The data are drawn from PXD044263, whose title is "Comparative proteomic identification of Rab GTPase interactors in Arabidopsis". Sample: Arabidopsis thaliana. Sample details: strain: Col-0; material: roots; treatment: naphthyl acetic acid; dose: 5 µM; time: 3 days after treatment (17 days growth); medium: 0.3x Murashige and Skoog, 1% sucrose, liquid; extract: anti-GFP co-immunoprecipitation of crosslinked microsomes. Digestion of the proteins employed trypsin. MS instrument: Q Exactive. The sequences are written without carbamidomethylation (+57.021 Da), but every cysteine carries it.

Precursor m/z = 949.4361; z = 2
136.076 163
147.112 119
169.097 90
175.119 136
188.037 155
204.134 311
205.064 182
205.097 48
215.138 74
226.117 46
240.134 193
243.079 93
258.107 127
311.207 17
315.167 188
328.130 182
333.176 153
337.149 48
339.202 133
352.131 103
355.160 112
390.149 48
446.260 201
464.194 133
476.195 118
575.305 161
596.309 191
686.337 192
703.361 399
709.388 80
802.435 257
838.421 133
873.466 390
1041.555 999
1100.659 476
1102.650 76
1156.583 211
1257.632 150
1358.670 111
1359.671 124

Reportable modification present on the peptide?
Yes. Reportable: oxidation on M2.

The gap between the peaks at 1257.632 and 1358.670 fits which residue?
Difference 101.038, in line with threonine (T) (residue mass 101.048).

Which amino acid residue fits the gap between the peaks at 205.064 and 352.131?
The spacing comes out at 147.067. That corresponds to phenylalanine (F), residue mass 147.068.

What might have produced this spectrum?
GM(ox)FGMTTDPAAVQELEGK, probability 99%

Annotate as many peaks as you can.
y1 = 147.112, int. PA = 169.097, y2 = 204.134, b2 = 205.064, int. FG = 205.097, int. PAA = 240.134, int. QE = 258.107, y3-18 = 315.167, y3 = 333.176, int. PAAV = 339.202, b3 = 352.131, int. DPAA = 355.160, y4 = 446.260, b5-64 = 476.195, y5 = 575.305, y6-17 = 686.337, y6 = 703.361, y7 = 802.435, y8 = 873.466, y10 = 1041.555, y11 = 1156.583, y12 = 1257.632, y13 = 1358.670, y13 isotope = 1359.671

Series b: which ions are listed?
b2 and b3.